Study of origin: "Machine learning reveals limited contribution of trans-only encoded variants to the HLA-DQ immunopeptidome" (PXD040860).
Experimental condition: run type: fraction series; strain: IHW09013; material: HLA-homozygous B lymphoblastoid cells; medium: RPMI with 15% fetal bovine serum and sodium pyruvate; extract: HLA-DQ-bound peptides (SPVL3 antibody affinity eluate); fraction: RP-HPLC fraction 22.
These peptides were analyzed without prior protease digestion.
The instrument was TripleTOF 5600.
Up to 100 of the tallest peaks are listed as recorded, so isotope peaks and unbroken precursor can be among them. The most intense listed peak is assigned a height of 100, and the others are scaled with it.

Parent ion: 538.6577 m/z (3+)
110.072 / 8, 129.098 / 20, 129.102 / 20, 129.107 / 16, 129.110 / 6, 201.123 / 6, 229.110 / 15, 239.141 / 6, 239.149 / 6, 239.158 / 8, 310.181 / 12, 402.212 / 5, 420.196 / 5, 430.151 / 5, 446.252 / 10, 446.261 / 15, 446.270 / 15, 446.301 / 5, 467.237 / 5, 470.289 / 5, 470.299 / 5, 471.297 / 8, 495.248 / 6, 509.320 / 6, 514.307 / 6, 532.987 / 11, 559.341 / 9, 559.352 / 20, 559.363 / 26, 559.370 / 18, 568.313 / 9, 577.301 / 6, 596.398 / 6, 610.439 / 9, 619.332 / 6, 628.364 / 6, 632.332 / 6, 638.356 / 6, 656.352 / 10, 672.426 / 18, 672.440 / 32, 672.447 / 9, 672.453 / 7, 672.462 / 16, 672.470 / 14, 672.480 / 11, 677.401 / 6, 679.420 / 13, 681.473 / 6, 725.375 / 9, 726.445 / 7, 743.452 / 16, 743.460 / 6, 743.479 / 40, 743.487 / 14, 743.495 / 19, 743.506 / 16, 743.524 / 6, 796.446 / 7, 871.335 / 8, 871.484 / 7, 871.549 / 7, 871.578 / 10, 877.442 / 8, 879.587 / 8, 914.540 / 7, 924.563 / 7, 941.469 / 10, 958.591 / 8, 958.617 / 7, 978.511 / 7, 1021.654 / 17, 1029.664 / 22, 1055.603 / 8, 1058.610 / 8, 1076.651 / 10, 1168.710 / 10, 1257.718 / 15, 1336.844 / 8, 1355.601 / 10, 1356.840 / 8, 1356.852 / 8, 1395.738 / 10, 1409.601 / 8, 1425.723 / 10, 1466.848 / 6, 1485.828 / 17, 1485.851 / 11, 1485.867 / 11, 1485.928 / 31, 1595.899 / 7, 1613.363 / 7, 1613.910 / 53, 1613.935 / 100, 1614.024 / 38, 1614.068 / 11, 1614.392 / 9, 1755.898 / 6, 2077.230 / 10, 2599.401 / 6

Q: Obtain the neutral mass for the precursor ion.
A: Take the m/z, subtract 1.00728, multiply what remains by 3, and you get 1612.951 Da.

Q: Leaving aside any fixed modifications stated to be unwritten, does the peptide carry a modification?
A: The answer is no.

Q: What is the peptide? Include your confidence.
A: KEVLDASKALLGRLT [0.99]

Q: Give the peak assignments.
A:
446.270  y4
559.352  y5
672.440  y6
743.479  y7
871.578  y8
958.617  y9
1029.664  y10
1257.718  y12
1356.840  y13
1485.867  y14
743.452  y14^2+
470.299  b4
656.352  b6
871.484  b8
1055.603  b10
1168.710  b11
726.445  y7-NH3
471.297  y9-NH3^2+
568.313  b5-NH3
638.356  b6-H2O
725.375  b7-H2O
628.364  a6
532.987  precursor-NH3^3+

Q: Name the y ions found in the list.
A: y4, y5, y6, y7, y8, y9, y10, y12, y13 and y14.

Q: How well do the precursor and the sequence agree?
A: The m/z should be 538.6577 in theory, so the error is 0.0 ppm.